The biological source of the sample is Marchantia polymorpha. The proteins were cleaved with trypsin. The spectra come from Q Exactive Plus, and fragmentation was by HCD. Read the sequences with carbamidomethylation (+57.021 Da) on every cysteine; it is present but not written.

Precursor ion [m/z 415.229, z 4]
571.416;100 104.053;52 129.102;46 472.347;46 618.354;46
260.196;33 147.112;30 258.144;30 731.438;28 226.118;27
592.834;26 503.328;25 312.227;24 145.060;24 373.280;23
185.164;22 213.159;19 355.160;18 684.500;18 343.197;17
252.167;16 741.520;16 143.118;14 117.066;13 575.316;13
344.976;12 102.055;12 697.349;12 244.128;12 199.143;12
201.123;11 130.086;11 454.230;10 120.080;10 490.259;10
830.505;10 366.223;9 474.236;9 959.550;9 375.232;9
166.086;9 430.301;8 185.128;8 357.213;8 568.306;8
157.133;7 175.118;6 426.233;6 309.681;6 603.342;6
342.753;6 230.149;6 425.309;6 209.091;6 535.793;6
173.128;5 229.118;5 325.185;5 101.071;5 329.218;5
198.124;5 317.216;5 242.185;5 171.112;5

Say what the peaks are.
147.112 [y1] | 503.328 [y4] | 252.167 [y4++] | 618.354 [y5] | 309.681 [y5++] | 731.438 [y6] | 366.223 [y6++] | 830.505 [y7] | 959.550 [y8] | 592.834 [y10++] | 474.236 [b4] | 129.102 [y1-H2O] | 130.086 [y1-NH3] | 357.213 [y6-H2O++] | 535.793 [y9-NH3++] | 325.185 [internal VPQ] | 343.197 [internal DKV] | 355.160 [internal PQE] | 454.230 [internal VPQE] | 101.071 [immonium Q] | 102.055 [immonium E] | 104.053 [immonium M]

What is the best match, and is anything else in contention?
* MDKVPQEVIDSIRK, 98%
Probably mixed in: SGIVVILK (2+, m/z 414.78): 145.060 [b2] | 258.144 [b3] | 260.196 [y2] | 373.280 [y3] | 472.347 [y4] | 571.416 [y5] | 684.500 [y6] | 741.520 [y7]